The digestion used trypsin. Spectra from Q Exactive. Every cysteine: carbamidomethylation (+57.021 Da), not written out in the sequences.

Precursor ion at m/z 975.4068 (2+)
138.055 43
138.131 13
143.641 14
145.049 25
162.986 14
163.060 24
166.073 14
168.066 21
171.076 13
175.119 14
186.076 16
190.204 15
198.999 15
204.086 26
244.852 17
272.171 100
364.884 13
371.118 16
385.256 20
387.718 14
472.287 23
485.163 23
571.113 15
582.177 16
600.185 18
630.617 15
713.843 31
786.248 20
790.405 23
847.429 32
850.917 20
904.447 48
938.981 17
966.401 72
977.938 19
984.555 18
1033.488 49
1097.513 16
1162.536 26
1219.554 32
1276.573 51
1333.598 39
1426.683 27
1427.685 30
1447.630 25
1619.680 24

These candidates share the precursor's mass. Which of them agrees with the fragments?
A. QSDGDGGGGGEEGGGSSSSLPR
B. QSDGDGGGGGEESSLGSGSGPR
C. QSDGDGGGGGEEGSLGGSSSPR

It's A: QSDGDGGGGGEEGGGSSSSLPR.

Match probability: 0.99
Fragment ions:
* 175.119 = y1
* 272.171 = y2
* 385.256 = y3
* 472.287 = y4
* 790.405 = y8
* 847.429 = y9
* 904.447 = y10
* 1033.488 = y11
* 1162.536 = y12
* 1219.554 = y13
* 1276.573 = y14
* 1333.598 = y15
* 1447.630 = y17
* 1619.680 = y19
* 371.118 = b4-NH3
* 485.163 = b5-H2O
* 600.185 = b7-NH3
* 966.401 = prec-H2O 2+